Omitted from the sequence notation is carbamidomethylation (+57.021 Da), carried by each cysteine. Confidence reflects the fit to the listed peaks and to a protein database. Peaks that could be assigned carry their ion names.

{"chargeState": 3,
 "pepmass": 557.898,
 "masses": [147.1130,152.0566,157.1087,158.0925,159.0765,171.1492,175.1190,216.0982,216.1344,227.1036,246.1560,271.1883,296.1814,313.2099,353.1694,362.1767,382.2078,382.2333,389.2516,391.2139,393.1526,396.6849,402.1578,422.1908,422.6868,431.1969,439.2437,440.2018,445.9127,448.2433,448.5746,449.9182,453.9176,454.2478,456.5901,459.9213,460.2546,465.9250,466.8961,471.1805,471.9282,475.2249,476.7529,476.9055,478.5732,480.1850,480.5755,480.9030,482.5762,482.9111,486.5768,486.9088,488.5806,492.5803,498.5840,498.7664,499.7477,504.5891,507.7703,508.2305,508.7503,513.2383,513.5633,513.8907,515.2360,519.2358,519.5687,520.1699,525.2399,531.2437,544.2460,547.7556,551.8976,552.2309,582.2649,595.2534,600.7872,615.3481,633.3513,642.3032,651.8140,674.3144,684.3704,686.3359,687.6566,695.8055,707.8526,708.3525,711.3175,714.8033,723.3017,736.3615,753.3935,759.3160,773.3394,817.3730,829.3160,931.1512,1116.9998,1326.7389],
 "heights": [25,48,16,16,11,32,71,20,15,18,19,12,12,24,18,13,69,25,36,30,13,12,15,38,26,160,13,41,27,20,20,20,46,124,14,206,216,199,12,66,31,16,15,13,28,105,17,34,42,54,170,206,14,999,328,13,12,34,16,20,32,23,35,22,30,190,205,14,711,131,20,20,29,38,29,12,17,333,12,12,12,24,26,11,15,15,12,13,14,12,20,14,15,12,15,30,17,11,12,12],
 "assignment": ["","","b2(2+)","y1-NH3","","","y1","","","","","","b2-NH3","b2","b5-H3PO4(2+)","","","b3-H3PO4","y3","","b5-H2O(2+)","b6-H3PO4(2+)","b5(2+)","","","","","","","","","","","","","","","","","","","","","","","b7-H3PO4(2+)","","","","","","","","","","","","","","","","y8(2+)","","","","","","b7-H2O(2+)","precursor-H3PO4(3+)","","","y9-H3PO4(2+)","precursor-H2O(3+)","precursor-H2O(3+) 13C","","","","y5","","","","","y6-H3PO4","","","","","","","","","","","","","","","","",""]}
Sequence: RRS[Phospho]S[Phospho]RSS[Phospho]PELTR
Match confidence: moderate
Other contenders: RRS[Phospho]SRS[Phospho]S[Phospho]PELTR [very low]; RRS[Phospho]S[Phospho]RS[Phospho]SPELTR [very low]
Observed mass: 1670.672 Da

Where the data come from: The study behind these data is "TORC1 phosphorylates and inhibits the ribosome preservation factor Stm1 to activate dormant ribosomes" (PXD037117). The study's record names Saccharomyces cerevisiae and Homo sapiens. The sample: extract: phosphopeptides (Fe(III)-IMAC enrichment). For these measurements the instrument was Orbitrap Fusion Lumos.